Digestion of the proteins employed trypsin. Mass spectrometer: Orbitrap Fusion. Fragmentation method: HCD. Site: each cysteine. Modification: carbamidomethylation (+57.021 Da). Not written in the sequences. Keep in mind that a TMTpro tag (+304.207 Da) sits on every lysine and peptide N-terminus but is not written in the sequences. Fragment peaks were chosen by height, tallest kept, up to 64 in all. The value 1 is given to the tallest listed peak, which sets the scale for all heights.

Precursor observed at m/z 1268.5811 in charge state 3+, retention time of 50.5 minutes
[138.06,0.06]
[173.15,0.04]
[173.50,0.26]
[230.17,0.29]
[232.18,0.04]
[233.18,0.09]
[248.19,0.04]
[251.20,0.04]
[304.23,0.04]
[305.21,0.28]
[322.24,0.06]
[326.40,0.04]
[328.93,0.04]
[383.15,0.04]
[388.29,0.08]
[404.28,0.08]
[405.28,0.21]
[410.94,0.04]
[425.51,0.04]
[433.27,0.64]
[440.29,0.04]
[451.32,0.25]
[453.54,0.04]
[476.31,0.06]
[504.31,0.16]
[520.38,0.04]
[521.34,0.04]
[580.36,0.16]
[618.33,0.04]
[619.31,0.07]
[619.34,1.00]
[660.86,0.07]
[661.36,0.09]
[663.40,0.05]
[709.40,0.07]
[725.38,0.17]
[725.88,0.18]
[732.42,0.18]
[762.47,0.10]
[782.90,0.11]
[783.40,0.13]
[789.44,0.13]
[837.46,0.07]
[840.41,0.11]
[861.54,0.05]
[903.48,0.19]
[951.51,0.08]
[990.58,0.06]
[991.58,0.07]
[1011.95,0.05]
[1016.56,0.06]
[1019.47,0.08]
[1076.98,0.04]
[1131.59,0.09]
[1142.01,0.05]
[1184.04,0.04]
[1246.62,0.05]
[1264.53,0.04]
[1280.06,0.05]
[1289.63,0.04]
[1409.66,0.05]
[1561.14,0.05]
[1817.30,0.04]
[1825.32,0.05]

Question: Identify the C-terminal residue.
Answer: Lysine, written K.

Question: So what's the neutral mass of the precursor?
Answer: 3802.721 Da, which is the difference m/z − 1.00728 multiplied by 3.

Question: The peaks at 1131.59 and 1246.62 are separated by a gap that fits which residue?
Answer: Observed difference: 115.03. Matching residue: aspartate (D). Residue mass: 115.03.

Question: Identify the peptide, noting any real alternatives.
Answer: QADIGNLDDFEEDNEDDDENRVNQEEK
Posterior probability: 0.99
Competing matches: none

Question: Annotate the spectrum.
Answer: b3+ 619.34 | b1+ 433.27 | cleaved tag 305.21 | y1+ 451.32 | a1+ 405.28 | b6+ 903.48 | b4+ 732.42 | y9++ isotope 725.88 | y9++ 725.38 | b2+ 504.31 | y2+ 580.36 | y10++ isotope 783.40 | b5+ 789.44 | y11++ 840.41 | y10++ 782.90 | b8+ 1131.59 | y8++ isotope 661.36 | y5+ 951.51 | y14++ 1019.47 | y4+ 837.46 | y3+ 709.40 | y8++ 660.86 | b7+ 1016.56 | a2+ 476.31 | b9+ 1246.62 | y15++ 1076.98

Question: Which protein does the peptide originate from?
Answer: EH domain binding protein 1 (Ehbp1, F1LVX2), residues 180 to 206; the same sequence is also encoded elsewhere (other genes: 1).

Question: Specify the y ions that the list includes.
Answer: y1, y2, y3, y4, y5, y8, y9, y10, y11, y14 and y15.

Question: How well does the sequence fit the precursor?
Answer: The expected m/z is 1268.5798, making the error +1.0 ppm.

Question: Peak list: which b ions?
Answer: b1, b2, b3, b4, b5, b6, b7, b8 and b9.